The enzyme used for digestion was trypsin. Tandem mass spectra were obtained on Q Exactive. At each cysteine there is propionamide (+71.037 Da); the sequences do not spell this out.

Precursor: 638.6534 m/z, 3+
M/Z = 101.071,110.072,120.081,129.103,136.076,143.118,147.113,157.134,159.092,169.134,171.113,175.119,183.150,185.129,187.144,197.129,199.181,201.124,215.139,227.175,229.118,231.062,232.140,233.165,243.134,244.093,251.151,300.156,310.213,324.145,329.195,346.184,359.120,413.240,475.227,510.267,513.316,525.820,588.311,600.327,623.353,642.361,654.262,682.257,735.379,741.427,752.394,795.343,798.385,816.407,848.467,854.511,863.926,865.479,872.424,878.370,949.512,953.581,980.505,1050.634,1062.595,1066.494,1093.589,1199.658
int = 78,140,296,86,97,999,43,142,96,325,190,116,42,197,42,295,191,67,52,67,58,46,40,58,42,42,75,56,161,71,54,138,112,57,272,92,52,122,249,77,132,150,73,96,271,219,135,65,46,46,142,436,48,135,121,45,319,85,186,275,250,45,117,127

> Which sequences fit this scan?
GIDDQWHLTLFIENGR - 99%

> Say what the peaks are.
- 175.119: y1+ +R
- 232.140: y2+ +G
- 346.184: y3+ +N
- 475.227: y4+ +E
- 588.311: y5+ +I
- 735.379: y6+ +F
- 848.467: y7+ +L
- 949.512: y8+ +T
- 1062.595: y9+ +L
- 1199.658: y10+ +H
- 600.327: y10++
- 872.424: y14++
- 171.113: b2+ +GI
- 1066.494: b9+
- 143.118: a2+
- 187.144: internal-LT-CO
- 197.129: internal-LT-H2O
- 201.124: internal-ID-CO
- 215.139: internal-LT
- 229.118: internal-ID
- 231.062: internal-DD
- 243.134: internal-IE
- 244.093: internal-DQ
- 251.151: internal-HL
- 324.145: internal-WH
- 359.120: internal-DDQ
- 101.071: immonium Q
- 110.072: immonium H
- 120.081: immonium F
- 159.092: immonium W
Likely interfering peptide: IIPVLVEALGPR, 2+, precursor 638.90. Ions: b2+ 227.175, y3+ 329.195, y5+ 513.316, y6+ 642.361, y7+ 741.427, y8+ 854.511, y9+ 953.581, y10+ 1050.634